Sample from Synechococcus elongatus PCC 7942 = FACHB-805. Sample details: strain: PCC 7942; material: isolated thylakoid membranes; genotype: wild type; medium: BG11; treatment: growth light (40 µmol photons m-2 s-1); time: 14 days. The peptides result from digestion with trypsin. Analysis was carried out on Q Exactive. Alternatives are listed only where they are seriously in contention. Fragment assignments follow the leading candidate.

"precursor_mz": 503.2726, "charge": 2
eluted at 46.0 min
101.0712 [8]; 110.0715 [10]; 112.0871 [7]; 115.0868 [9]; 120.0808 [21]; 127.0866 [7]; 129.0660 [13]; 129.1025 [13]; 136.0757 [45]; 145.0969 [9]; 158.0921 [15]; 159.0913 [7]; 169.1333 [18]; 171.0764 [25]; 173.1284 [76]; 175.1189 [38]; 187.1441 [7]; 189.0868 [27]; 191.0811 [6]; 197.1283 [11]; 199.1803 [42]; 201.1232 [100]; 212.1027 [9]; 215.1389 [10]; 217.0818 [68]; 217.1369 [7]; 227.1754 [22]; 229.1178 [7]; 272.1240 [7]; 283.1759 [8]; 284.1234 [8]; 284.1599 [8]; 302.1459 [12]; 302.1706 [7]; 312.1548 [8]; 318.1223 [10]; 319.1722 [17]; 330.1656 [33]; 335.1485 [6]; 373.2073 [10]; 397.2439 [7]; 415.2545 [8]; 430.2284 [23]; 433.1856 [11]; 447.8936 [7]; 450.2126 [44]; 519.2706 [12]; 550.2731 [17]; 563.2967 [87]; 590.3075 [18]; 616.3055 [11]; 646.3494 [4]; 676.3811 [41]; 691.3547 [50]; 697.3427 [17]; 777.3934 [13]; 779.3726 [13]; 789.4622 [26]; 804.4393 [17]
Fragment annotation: 175.1189: y1, 319.1722: y3, 450.2126: y4, 563.2967: y5, 676.3811: y6, 789.4622: y7, 217.0818: b2, 330.1656: b3, 158.0921: y1-NH3, 302.1459: y3-NH3, 433.1856: y4-NH3, 312.1548: b3-H2O, 189.0868: a2, 302.1706: a3, 112.0871: R-NH3 immonium
Possible identities:
#1 TDLIIMGSR, very high
Mods: none; Chemical formula: C42H76N12O14S; Backbone bonds with an ion: 6 of 8; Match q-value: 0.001; Peptide ends: one end was not made by the enzyme